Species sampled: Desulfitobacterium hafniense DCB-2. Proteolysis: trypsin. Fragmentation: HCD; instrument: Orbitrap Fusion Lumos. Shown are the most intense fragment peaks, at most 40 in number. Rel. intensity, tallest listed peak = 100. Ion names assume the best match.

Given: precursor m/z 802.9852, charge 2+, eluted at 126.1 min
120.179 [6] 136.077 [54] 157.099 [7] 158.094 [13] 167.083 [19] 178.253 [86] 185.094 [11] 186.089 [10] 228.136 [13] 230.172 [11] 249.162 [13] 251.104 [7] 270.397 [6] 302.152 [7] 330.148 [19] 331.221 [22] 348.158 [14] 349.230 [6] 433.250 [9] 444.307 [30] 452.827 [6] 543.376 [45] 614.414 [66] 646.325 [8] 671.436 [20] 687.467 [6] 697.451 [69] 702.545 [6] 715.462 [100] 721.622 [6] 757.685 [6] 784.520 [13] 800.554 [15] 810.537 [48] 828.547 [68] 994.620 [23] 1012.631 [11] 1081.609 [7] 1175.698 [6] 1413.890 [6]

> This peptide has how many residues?
The peptide is 13 residues long.

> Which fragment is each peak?
b1: 331.22
b2: 444.31
b3: 543.38
b4: 614.41
b5: 715.46
b6: 828.55
b8: 1012.63
b9: 1175.70
b5-H2O: 697.45
b6-H2O: 810.54
b8-H2O: 994.62
a5: 687.47
a6: 800.55
int. PS-CO: 157.10
int. NA-CO: 158.09
int. PS-H2O: 167.08
int. PS: 185.09
int. NA: 186.09
int. LN: 228.14
int. SY: 251.10
int. PSY-H2O: 330.15
int. PSY: 348.16
int. PSYLNA: 646.33
imm. Y: 136.08
whole tag: 230.17

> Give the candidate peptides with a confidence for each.
(tmt)-TLVATLPSYLNAL
Certainty: 99%